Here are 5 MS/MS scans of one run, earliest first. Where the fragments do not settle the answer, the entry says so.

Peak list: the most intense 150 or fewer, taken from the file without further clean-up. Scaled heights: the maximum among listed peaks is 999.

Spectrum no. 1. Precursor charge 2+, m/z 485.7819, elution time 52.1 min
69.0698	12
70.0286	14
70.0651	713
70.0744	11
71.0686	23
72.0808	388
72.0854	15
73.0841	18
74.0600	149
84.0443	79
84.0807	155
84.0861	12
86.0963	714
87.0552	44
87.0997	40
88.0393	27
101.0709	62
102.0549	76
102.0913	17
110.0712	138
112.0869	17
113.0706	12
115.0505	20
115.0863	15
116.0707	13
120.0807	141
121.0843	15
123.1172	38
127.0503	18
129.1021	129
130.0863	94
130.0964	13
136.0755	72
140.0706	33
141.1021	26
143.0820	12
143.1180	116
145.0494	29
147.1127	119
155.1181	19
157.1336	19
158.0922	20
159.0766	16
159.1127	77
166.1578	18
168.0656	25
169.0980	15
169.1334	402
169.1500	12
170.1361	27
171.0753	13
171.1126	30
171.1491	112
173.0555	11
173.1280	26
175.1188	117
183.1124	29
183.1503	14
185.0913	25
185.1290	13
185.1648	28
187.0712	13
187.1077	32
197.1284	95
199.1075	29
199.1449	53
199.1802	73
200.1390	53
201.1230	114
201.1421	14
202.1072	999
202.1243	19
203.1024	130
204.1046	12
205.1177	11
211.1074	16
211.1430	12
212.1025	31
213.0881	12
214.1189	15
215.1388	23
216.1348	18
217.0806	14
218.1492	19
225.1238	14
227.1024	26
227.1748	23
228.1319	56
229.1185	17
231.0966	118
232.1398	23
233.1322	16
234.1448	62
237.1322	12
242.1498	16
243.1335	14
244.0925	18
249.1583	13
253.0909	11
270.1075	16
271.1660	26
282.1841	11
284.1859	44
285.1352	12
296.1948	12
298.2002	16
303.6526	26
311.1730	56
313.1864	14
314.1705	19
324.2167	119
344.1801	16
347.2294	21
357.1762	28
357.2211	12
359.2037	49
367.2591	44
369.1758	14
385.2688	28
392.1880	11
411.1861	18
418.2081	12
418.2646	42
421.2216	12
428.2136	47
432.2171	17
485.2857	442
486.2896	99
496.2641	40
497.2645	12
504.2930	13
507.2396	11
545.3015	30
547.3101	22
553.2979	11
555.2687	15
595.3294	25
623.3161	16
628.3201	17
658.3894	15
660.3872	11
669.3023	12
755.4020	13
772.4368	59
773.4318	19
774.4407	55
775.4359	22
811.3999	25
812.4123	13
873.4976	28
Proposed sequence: PVNLEALSK
Conf.: good
Molecular formula: C43H75N11O14; Source protein: Protein-tyrosine sulfotransferase 2 (TPST2, O60704); Species: Homo sapiens
Peak identities: 147.1127 y(1) | 234.1448 y(2) | 347.2294 y(3) | 418.2646 y(4) | 547.3101 y(5) | 660.3872 y(6) | 774.4407 y(7) | 873.4976 y(8) | 197.1284 b(2) | 311.1730 b(3) | 553.2979 b(5) | 129.1021 y(1)-H2O | 130.0863 y(1)-NH3 | 216.1348 y(2)-H2O | 201.1230 y(4)-NH3^2 | 169.1334 a(2) | 314.1705 LEA internal | 357.1762 NLE internal | 428.2136 NLEA internal | 70.0651 imm(P) | 72.0808 imm(V) | 84.0443 imm(E-H2O) | 84.0807 imm(K-NH3) | 86.0963 imm(L/I) | 87.0552 imm(N) | 102.0549 imm(E) | 71.0686 imm(P) 13C | 73.0841 imm(V) 13C | 87.0997 imm(L/I) 13C | 170.1361 a(2) 13C

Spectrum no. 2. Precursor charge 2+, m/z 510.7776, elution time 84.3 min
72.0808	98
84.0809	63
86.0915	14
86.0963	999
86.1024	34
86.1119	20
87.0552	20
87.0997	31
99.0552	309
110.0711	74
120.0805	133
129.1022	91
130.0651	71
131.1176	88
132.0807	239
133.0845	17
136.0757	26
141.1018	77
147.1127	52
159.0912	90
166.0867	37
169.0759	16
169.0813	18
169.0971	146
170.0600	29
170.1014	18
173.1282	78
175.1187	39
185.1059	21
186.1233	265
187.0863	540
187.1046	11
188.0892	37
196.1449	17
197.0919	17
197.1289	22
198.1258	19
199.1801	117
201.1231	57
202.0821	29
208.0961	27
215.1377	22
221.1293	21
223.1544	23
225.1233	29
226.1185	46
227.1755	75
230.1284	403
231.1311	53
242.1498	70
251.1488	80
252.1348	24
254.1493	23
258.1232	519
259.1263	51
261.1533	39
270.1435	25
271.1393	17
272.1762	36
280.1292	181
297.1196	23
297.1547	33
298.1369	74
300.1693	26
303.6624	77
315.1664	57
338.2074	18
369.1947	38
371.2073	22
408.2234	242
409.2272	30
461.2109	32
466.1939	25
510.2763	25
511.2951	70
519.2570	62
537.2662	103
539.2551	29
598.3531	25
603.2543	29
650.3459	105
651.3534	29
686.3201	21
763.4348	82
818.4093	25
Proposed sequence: AWLLEK[Carbamidomethyl]GF
Conf.: tentative
Peak identities: 166.0867 y(1) | 408.2234 y(3) | 537.2662 y(4) | 650.3459 y(5) | 763.4348 y(6) | 258.1232 b(2) | 371.2073 b(3) | 519.2570 y(4)-H2O | 230.1284 a(2) | 199.1801 LL-CO internal | 227.1755 LL internal | 272.1762 WL-CO internal | 297.1547 EK[Carbamidomethyl]-H2O internal | 300.1693 WL internal | 315.1664 EK[Carbamidomethyl] internal | 86.0963 imm(L/I) | 120.0805 imm(F) | 159.0912 imm(W) | 231.1311 a(2) 13C | 259.1263 b(2) 13C | 409.2272 y(3) 13C | 651.3534 y(5) 13C

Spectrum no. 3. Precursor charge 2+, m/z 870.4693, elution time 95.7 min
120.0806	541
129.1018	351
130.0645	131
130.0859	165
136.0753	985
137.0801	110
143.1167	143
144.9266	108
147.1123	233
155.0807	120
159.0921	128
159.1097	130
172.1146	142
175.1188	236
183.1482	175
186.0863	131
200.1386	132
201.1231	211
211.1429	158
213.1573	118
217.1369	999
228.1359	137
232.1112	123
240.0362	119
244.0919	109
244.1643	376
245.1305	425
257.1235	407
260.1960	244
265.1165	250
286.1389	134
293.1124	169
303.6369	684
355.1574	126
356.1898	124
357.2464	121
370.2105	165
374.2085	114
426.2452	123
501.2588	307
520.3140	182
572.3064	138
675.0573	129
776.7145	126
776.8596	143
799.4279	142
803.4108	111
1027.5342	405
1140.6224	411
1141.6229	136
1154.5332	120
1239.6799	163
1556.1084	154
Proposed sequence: MIAGQVLDINLAAE[Carbamidomethyl]PK
Conf.: fair
Peak identities: 147.1123 y(1) | 244.1643 y(2) | 501.2588 y(4) | 572.3064 y(5) | 799.4279 y(7) | 1027.5342 y(9) | 1140.6224 y(10) | 245.1305 b(2) | 1239.6799 b(12) | 129.1018 y(1)-H2O | 130.0859 y(1)-NH3 | 217.1369 a(2) | 257.1235 AGQ internal | 355.1574 AE[Carbamidomethyl]P internal | 356.1898 AGQV internal | 370.2105 IAGQ internal | 1141.6229 y(10) 13C

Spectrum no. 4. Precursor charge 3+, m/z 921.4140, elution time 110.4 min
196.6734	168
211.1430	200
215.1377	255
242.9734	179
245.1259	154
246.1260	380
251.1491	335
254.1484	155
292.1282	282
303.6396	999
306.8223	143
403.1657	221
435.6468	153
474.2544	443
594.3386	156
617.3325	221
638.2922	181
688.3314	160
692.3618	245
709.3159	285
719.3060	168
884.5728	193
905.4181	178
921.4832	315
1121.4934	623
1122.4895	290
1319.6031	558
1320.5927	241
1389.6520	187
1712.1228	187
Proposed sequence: C[Carbamidomethyl]LEAGINFM[Oxidation]VYQPTPWEAASDSMK at M+1
Conf.: good
Molecular formula: C121H181N29O39S3; Source protein: Large ribosomal subunit protein uL18m (MRPL18, Q9H0U6); Species: Homo sapiens
Peak identities: 638.2922 y(6) | 709.3159 y(7) | 1121.4934 y(10) | 1319.6031 y(12) | 403.1657 b(3) | 905.4181 b(8) | 246.1260 a(2) | 1122.4895 y(10) 13C

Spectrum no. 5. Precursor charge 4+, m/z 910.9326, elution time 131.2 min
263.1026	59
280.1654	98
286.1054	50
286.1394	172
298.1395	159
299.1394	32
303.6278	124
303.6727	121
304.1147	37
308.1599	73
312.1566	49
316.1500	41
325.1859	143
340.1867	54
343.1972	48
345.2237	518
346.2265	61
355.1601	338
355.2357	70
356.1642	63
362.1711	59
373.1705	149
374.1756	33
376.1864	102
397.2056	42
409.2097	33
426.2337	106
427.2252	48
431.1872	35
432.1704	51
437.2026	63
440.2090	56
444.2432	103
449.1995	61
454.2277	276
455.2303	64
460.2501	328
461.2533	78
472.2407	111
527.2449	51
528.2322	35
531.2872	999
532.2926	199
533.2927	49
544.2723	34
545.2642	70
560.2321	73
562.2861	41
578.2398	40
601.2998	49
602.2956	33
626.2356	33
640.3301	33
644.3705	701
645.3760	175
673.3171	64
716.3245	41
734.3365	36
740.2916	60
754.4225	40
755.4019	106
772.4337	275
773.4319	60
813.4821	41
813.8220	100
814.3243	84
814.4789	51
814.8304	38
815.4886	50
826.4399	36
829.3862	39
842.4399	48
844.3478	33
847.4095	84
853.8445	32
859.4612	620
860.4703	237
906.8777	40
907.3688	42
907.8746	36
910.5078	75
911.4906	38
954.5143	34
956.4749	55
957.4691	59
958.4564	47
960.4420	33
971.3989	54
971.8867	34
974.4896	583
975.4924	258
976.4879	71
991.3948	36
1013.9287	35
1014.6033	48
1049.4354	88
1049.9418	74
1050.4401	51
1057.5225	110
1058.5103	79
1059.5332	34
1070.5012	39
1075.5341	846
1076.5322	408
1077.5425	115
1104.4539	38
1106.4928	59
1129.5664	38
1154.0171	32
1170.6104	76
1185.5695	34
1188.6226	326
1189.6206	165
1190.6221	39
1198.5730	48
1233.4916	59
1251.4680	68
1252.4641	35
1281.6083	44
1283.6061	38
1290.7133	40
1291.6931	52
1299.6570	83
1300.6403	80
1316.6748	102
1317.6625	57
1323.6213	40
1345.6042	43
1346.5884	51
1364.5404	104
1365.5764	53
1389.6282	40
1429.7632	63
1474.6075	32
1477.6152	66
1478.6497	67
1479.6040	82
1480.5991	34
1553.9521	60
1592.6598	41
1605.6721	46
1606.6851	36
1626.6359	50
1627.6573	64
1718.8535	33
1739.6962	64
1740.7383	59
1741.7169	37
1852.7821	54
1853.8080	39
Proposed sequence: GVESVFDIM[Oxidation]EMEDEERNALLQLTDSQIADVAR at M+1
Conf.: tentative
Also possible: GVESVFDIMEM[Oxidation]EDEERNALLQLTDSQIADVAR at M+1 (speculative)
The peaks do not settle the modification site.
Source protein: U5 small nuclear ribonucleoprotein 200 kDa helicase (SNRNP200, O75643); Species: Homo sapiens
Peak identities for the leading candidate: 345.2237 y(3) | 460.2501 y(4) | 531.2872 y(5) | 644.3705 y(6) | 772.4337 y(7) | 859.4612 y(8) | 974.4896 y(9) | 1075.5341 y(10) | 1188.6226 y(11) | 1316.6748 y(12) | 1429.7632 y(13) | 1323.6213 y(23)^2 | 286.1394 b(3) | 373.1705 b(4) | 472.2407 b(5) | 734.3365 b(7) | 847.4095 b(8) | 1627.6573 b(14) | 1013.9287 b(17)^2 | 1049.4354 b(18)^2 | 754.4225 y(7)-H2O | 755.4019 y(7)-NH3 | 842.4399 y(8)-NH3 | 956.4749 y(9)-H2O | 957.4691 y(9)-NH3 | 1057.5225 y(10)-H2O | 1058.5103 y(10)-NH3 | 1170.6104 y(11)-H2O | 1299.6570 y(12)-NH3 | 355.1601 b(4)-H2O | 454.2277 b(5)-H2O | 601.2998 b(6)-H2O | 716.3245 b(7)-H2O | 1365.5764 b(12)-H2O | 1154.0171 b(20)-NH3^2 | 444.2432 a(5) | 263.1026 FD internal | 286.1054 TDS-H2O internal | 298.1395 VES-H2O internal | 304.1147 TDS internal | 316.1500 VES internal | 325.1859 QLT-H2O internal | 343.1972 QLT internal | 355.2357 LLQ internal | 362.1711 VFD internal | 376.1864 FDI internal | 432.1704 TDSQ internal | 449.1995 SVFD internal | 346.2265 y(3) 13C | 356.1642 b(4)-H2O 13C | 374.1756 b(4) 13C | 455.2303 b(5)-H2O 13C | 461.2533 y(4) 13C | 532.2926 y(5) 13C | 533.2927 y(5) 13C2 | 645.3760 y(6) 13C | 773.4319 y(7) 13C | 860.4703 y(8) 13C | 975.4924 y(9) 13C | 976.4879 y(9) 13C2 | 1049.9418 b(18)^2 13C | 1050.4401 b(18)^2 13C2 | 1076.5322 y(10) 13C | 1077.5425 y(10) 13C2 | 1189.6206 y(11) 13C | 1190.6221 y(11) 13C2

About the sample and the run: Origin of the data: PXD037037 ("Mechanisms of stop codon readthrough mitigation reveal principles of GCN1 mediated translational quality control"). The study covers Caenorhabditis elegans and Homo sapiens. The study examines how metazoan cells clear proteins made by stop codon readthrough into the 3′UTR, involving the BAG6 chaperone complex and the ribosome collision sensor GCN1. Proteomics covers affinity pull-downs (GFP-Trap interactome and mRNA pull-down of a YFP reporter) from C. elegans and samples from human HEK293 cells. The digesting enzyme was trypsin. The mass spectrometer used was Q Exactive HF, with HCD as the fragmentation method.